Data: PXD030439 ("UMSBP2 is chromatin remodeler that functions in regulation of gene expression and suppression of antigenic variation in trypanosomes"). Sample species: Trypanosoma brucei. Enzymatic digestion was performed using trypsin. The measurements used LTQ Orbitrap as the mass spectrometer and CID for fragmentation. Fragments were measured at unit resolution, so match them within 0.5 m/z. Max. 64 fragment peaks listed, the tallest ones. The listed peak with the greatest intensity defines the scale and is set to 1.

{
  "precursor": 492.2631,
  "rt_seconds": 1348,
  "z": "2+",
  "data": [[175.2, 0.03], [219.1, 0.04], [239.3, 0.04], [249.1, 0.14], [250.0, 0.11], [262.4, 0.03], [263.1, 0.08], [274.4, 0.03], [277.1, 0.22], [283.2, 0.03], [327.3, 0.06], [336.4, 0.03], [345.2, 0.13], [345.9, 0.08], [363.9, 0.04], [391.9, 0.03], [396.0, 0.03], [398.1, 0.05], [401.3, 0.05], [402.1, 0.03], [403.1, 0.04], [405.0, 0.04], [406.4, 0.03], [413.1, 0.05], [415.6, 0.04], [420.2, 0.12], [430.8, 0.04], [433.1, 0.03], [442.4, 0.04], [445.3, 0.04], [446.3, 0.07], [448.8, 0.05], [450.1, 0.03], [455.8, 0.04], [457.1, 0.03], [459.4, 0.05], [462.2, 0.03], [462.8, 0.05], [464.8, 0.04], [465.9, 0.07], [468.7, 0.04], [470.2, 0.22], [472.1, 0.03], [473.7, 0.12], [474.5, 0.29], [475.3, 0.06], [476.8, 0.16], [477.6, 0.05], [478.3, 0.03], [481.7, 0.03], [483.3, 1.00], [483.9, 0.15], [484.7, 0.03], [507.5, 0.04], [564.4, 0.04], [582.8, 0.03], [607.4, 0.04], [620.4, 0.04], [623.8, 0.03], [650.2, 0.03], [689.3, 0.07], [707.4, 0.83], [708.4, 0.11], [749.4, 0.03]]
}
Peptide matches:
#1 IYSLSSASR - 99%
Molecular formula: C42H70N12O15
Intensity explained: 48%
Bonds covered: 4 of 8
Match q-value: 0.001
Species: Trypanosoma brucei
Observed mass: 982.512 Da
Marked peaks: 175.2 (y1), 420.2 (y4), 620.4 (y6), 707.4 (y7), 277.1 (b2), 564.4 (b5), 689.3 (y7-H2O), 345.2 (y7-H2O^2), 249.1 (a2), 483.3 (p-H2O^2), 708.4 (y7 isotope)